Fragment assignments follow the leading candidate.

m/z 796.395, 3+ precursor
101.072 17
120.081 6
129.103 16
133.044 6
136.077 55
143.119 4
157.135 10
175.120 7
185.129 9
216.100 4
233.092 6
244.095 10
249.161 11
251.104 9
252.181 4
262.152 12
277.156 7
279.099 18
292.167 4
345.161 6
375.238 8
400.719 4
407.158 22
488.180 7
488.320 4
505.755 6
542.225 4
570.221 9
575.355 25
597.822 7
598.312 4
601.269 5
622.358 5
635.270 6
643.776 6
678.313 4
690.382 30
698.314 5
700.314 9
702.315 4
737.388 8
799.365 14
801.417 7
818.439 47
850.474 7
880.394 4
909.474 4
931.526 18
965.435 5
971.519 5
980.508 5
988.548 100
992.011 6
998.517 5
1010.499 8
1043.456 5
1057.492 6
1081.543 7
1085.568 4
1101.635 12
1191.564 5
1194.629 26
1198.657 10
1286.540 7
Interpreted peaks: 175.120: y1 +R, 262.152: y2 +S, 375.238: y3 +L, 488.320: y4 +L, 575.355: y5 +S, 690.382: y6 +D, 818.439: y7 +Q, 931.526: y8 +L, 988.548: y9 +G, 1101.635: y10 +I, 909.474: y16²⁺, 279.099: b2 +YD, 407.158: b3 +Q, 570.221: b4 +Y, 698.314: b5 +K, 799.365: b6 +T, 1043.456: b8 +PM[+15.9949], 1286.540: b10 +EN, 643.776: b10²⁺, 700.314: b11²⁺ +I, 801.417: y7-NH3, 400.719: y7-H2O²⁺, 971.519: y9-NH3, 1198.657: y11-NH3, 251.104: a2, 542.225: a4, 216.100: internal-DQ-CO, 244.095: internal-DQ, 292.167: internal-YK, 488.180: internal-PM[+15.9949]EN, 601.269: internal-PM[+15.9949]ENI, 101.072: immonium Q, 136.077: immonium Y
Shortlist:
* YDQYKTPM[+15.9949]ENIGLQDSLLSR - high
Chemical formula: C103H163N27O36S | Explained intensity: 70% | Species: Homo sapiens | Stretches of unproven order: Y1-D2, P7-M8, E9-N10

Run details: Sample organism: Homo sapiens. The sample: extract: whole proteome; method: triplex SILAC (light/medium/heavy), basic reversed-phase fractionation, Q Exactive; silac mix: light DMSO, medium lenalidomide 1 uM, heavy lenalidomide 10 uM; fraction: 15. Enzyme: trypsin. The technique used to fragment the peptides was HCD.